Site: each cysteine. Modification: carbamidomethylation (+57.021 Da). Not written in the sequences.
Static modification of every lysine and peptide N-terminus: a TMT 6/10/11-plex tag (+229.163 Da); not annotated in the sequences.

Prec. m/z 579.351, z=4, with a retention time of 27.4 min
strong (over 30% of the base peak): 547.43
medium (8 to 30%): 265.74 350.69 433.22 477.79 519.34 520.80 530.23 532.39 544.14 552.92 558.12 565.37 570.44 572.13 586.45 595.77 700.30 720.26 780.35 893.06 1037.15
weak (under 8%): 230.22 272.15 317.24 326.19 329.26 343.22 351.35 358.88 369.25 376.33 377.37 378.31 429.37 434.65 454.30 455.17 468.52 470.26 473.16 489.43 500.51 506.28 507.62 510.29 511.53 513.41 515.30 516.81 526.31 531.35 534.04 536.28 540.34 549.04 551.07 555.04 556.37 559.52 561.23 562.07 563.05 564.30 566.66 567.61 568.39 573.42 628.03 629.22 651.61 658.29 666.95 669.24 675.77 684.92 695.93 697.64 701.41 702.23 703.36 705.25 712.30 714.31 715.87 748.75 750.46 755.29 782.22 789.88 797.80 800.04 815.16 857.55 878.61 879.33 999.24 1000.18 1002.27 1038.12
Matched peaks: 376.33 is y1, 433.22 is y2, 530.23 is y3, 265.74 is y3++, 378.31 is y6++, 800.04 is y11++, 477.79 is b6+++, 780.35 is b7++, 520.80 is b7+++, 857.55 is b9++, 893.06 is b10++, 595.77 is b10+++, 547.43 is b8-H2O+++ or b8-NH3+++, 572.13 is y9++ or b9+++, 377.37 is y1 iso1, 531.35 is y3 iso1
Sequence: KEVKEEEPGAPGK - firm, 99%
Modified residues: only the fixed ones; Calculated mass: 2313.3715 Da; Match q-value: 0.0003; Protein: DNA ligase 1 (LIG1, P18858); Residues: 241-253; Precursor neutral mass: 2313.375 Da; Stretches of unproven order: K1-E2, V3-E6, P8-G9

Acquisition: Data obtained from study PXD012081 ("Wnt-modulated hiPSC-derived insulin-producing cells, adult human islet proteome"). Species sampled: Homo sapiens. Sample conditions: run type: fraction series; material: hiPSC-derived pancreatic endocrine cells and adult pancreatic islets (mixed in TMT pool); extract: basic pH reversed-phase peptide fraction. Peptides were generated by digestion with trypsin. Instrument: Orbitrap Fusion; fragmentation: CID. Fragment tolerance: 0.5 m/z.